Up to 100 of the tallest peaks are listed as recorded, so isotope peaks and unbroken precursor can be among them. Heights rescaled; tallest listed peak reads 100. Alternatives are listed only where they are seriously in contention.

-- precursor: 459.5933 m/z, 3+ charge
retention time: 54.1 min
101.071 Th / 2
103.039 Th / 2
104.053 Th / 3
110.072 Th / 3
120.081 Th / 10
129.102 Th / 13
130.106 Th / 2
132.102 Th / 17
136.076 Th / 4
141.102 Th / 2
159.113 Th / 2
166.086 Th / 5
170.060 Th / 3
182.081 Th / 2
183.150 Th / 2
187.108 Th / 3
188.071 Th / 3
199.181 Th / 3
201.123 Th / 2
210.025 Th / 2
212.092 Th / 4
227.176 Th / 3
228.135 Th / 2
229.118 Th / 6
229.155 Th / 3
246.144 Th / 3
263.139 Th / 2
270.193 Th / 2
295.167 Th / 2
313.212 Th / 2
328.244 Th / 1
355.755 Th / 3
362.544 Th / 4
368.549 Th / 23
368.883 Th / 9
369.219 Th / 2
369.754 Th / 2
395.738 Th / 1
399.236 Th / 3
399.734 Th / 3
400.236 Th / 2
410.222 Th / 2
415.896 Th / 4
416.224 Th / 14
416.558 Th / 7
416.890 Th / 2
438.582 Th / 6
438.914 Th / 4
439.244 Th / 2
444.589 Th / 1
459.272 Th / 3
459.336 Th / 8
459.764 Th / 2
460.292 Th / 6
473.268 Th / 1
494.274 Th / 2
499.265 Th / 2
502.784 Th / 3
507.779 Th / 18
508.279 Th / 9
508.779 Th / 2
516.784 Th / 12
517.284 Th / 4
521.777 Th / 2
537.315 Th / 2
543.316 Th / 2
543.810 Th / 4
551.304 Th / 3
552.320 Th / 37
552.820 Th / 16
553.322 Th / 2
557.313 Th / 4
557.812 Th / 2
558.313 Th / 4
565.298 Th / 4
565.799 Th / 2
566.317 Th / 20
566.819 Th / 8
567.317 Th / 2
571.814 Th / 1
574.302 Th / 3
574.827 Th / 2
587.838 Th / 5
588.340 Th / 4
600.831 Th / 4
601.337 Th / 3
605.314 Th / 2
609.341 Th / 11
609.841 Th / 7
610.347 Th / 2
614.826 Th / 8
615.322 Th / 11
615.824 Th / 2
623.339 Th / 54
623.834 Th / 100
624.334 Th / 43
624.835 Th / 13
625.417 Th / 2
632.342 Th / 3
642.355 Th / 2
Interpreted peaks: 120.081 -> imm F, 132.102 -> y1, 228.135 -> y2-H2O, 229.118 -> y2-NH3, 246.144 -> y2, 270.193 -> b2, 399.236 -> b3, 399.734 -> b6++, 400.236 -> b6++ M+1, 473.268 -> b7++, 507.779 -> b8-H2O++, 508.279 -> b8-H2O++ M+1, 508.779 -> b8-H2O++ M+2, 516.784 -> b8++, 517.284 -> b8++ M+1, 557.313 -> b9-H2O++, 557.812 -> b9-H2O++ M+1, 566.317 -> b9++, 566.819 -> b9++ M+1, 567.317 -> b9++ M+2, 614.826 -> b10-NH3++, 615.322 -> b10-NH3++ M+1, 615.824 -> b10-NH3++ M+2, 623.339 -> b10++, 642.355 -> b5
Call: RLEKDRFSVNL
Probability correct: 0.99
Share of listed intensity explained: 31%; Bond coverage: 8 of 10; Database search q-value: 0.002; Source protein: Alpha-crystallin B chain (CRYAB, P02511); Precursor neutral mass: 1375.758 Da; Cleavage: one end was not made by the enzyme; Order not fixed by the main ion series: R1-L2, K4-D5

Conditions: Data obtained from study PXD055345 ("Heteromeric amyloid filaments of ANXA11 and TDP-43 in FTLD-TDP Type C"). The sample was sourced from Homo sapiens. Recorded for this sample: material: prefrontal cortex, sarkosyl-insoluble filament extract; clinical group: FTLD-TDP type C; extract: sarkosyl-insoluble, chymotrypsin digest; fraction: 3. Digested with chymotrypsin. Instrument: Q Exactive Plus, HCD.